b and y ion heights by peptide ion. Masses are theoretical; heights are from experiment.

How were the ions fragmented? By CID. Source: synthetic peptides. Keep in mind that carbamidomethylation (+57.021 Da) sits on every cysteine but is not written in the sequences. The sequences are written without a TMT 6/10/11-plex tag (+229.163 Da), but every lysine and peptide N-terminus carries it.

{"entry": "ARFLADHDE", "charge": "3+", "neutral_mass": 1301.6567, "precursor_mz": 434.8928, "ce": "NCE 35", "peak_list": [[148.060,2,"y1"],[229.158,4,"b2++"],[263.087,15,"y2"],[394.753,4,"b5++"],[400.146,4,"y3"],[452.266,100,"b6++"],[515.173,2,"y4"],[520.796,60,"b7++"],[578.309,30,"b8++"],[586.210,4,"y5"]]}

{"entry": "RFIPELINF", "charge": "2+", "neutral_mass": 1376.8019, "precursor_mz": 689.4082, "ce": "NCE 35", "peak_list": [[280.129,4,"y2"],[372.242,1,"b4++"],[386.271,1,"b1"],[436.763,15,"b5++"],[493.305,21,"b6++"],[506.297,3,"y4"],[533.340,4,"b2"],[549.847,28,"b7++"],[606.869,100,"b8++"],[646.424,15,"b3"],[732.393,7,"y6"],[872.519,7,"b5"],[985.603,12,"b6"],[1098.687,15,"b7"]]}

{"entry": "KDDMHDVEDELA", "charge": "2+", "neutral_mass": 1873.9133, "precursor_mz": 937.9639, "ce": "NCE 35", "peak_list": [[529.727,3,"y9++"],[587.428,3,"b1"],[600.808,39,"b6++"],[644.754,2,"y11++"],[650.342,16,"b7++"],[702.455,16,"b2"],[714.863,25,"b8++"],[772.377,100,"b9++"],[817.482,33,"b3"],[836.898,94,"b10++"],[893.440,72,"b11++"],[948.522,3,"b4"],[1058.446,9,"y9"],[1085.581,5,"b5"],[1173.473,4,"y10"],[1200.608,7,"b6"],[1288.500,1,"y11"],[1299.677,1,"b7"]]}

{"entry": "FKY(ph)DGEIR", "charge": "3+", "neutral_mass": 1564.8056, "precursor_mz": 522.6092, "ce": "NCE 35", "peak_list": [[175.119,8,"y1"],[288.203,58,"y2"],[367.752,2,"b2++"],[377.239,2,"b1"],[417.246,1,"y3"],[474.267,31,"y4"],[546.780,66,"b4++"],[575.291,8,"b5++"],[595.294,4,"y7++"],[639.812,100,"b6++"],[696.354,22,"b7++"]]}

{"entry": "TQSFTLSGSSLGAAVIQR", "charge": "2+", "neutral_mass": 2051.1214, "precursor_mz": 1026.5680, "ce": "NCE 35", "peak_list": [[303.178,3,"y2"],[331.218,9,"b1"],[416.262,8,"y3"],[457.775,2,"y9++"],[459.276,17,"b2"],[515.330,8,"y4"],[546.308,24,"b3"],[586.367,11,"y5"],[657.404,7,"y6"],[680.383,3,"y14++"],[693.377,31,"b4"],[714.426,29,"y7"],[794.425,48,"b5"],[797.433,2,"y16++"],[827.510,15,"y8"],[861.463,5,"y17++"],[907.509,46,"b6"],[914.542,22,"y9"],[994.541,100,"b7"],[1001.574,16,"y10"],[1051.562,9,"b8"],[1058.595,51,"y11"],[1138.594,14,"b9"],[1145.627,86,"y12"],[1225.626,11,"b10"],[1258.711,43,"y13"],[1338.710,11,"b11"],[1359.759,51,"y14"],[1395.732,9,"b12"],[1466.769,15,"b13"],[1506.828,23,"y15"],[1537.806,12,"b14"],[1593.859,28,"y16"],[1636.874,13,"b15"],[1721.918,16,"y17"],[1749.958,7,"b16"],[1878.017,13,"b17"]]}

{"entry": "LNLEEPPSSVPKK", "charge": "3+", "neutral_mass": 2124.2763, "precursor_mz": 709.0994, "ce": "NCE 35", "peak_list": [[343.254,4,"b1"],[376.276,8,"y1"],[415.797,26,"y3++"],[457.297,7,"b2"],[465.331,7,"y4++"],[508.847,4,"y5++"],[552.363,2,"y6++"],[570.381,8,"b3"],[600.889,10,"y7++"],[649.416,100,"y8++"],[699.424,16,"b4"],[713.937,1,"y9++"],[733.534,2,"y2"],[778.458,6,"y10++"],[828.466,62,"b5"],[830.586,54,"y3"],[835.000,3,"y11++"],[875.511,4,"b12++"],[892.022,9,"y12++"],[925.519,3,"b6"],[929.655,3,"y4"],[1016.687,2,"y5"],[1103.719,1,"y6"],[1109.604,1,"b8"],[1196.636,2,"b9"],[1200.772,4,"y7"],[1295.704,6,"b10"],[1297.824,6,"y8"]]}

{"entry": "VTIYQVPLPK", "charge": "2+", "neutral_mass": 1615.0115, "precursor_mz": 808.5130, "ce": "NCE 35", "peak_list": [[329.239,12,"b1"],[376.276,7,"y1"],[430.286,13,"b2"],[473.328,87,"y2"],[543.370,16,"b3"],[586.413,3,"y3"],[683.465,100,"y4"],[706.434,14,"b4"],[782.534,12,"y5"],[834.492,30,"b5"],[910.592,4,"y6"],[933.561,62,"b6"],[1073.656,12,"y7"],[1143.698,10,"b8"],[1186.740,1,"y8"],[1287.787,3,"y9"]]}

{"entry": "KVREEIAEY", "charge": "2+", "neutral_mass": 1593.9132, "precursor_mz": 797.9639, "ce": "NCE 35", "peak_list": [[486.324,15,"b4++"],[550.845,32,"b5++"],[587.428,9,"b1"],[607.387,17,"b6++"],[624.288,1,"y5"],[642.906,44,"b7++"],[686.497,12,"b2"],[707.427,100,"b8++"],[753.330,4,"y6"],[842.598,2,"b3"],[909.431,4,"y7"],[971.640,1,"b4"],[1008.500,6,"y8"],[1100.683,3,"b5"],[1213.767,2,"b6"],[1284.804,3,"b7"]]}

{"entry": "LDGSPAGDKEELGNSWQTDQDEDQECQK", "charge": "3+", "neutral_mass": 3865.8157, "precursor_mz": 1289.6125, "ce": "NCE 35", "peak_list": [[458.281,27,"b2"],[504.334,3,"y2"],[602.335,7,"b4"],[664.365,7,"y3"],[714.890,10,"b10++"],[779.412,10,"b11++"],[793.408,7,"y4"],[835.954,3,"b12++"],[864.464,3,"b13++"],[921.466,33,"y5"],[942.473,37,"b8"],[965.002,13,"b15++"],[969.920,3,"y13++"],[1013.437,7,"y14++"],[1036.493,10,"y6"],[1058.042,10,"b16++"],[1070.458,3,"y15++"],[1098.969,10,"y16++"],[1122.071,27,"b17++"],[1155.511,10,"y17++"],[1165.536,27,"y7"],[1172.595,10,"b18++"],[1220.032,10,"y18++"],[1230.108,77,"b19++"],[1351.651,43,"b21++"],[1408.621,20,"y9"],[1416.172,3,"b22++"],[1428.773,10,"b10"],[1463.182,80,"y20++"],[1473.686,63,"b23++"],[1523.648,13,"y10"],[1549.206,3,"y22++"],[1557.816,7,"b11"],[1584.725,7,"y23++"],[1602.236,7,"b25++"],[1624.696,20,"y11"],[1670.900,3,"b12"],[1705.278,100,"y26++"],[1746.281,7,"b27++"],[1752.754,3,"y12"],[1762.792,3,"y27++"],[1841.964,3,"b14"],[1928.997,3,"b15"],[1938.834,3,"y13"]]}

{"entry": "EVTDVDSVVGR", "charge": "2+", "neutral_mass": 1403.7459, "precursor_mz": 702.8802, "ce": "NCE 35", "peak_list": [[331.209,7,"y3"],[359.213,14,"b1"],[430.277,6,"y4"],[458.281,12,"b2"],[474.243,2,"y9++"],[517.309,100,"y5"],[559.329,5,"b3"],[632.336,4,"y6"],[674.356,69,"b4"],[731.405,55,"y7"],[773.424,7,"b5"],[846.432,6,"y8"],[888.451,87,"b6"],[947.479,16,"y9"],[975.483,9,"b7"],[1046.548,16,"y10"],[1074.552,8,"b8"],[1173.620,7,"b9"],[1230.641,6,"b10"]]}

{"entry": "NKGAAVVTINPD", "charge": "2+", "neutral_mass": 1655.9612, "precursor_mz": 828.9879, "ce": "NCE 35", "peak_list": [[345.140,2,"y3"],[500.321,6,"b6++"],[549.855,9,"b7++"],[559.272,1,"y5"],[600.379,17,"b8++"],[657.385,12,"y11++"],[658.341,2,"y6"],[713.943,100,"b10++"],[757.409,1,"y7"],[758.492,2,"b3"],[762.469,9,"b11++"],[900.567,2,"b5"],[999.635,4,"b6"],[1098.703,6,"b7"],[1199.751,2,"b8"],[1312.835,4,"b9"],[1313.763,2,"y11"],[1426.878,3,"b10"]]}

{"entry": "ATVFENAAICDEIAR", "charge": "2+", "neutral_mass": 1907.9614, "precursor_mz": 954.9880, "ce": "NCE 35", "peak_list": [[301.207,18,"b1"],[359.240,13,"y3"],[402.255,40,"b2"],[474.234,2,"y8++"],[488.283,82,"y4"],[501.323,52,"b3"],[603.310,10,"y5"],[631.296,1,"y11++"],[648.392,39,"b4"],[763.340,38,"y6"],[777.434,65,"b5"],[876.424,30,"y7"],[891.477,44,"b6"],[947.461,23,"y8"],[962.514,35,"b7"],[1018.499,34,"y9"],[1033.552,66,"b8"],[1132.542,76,"y10"],[1146.636,56,"b9"],[1261.584,50,"y11"],[1306.666,9,"b10"],[1408.653,100,"y12"],[1421.693,69,"b11"],[1507.721,33,"y13"],[1550.736,20,"b12"],[1608.769,49,"y14"],[1663.820,11,"b13"],[1734.857,19,"b14"]]}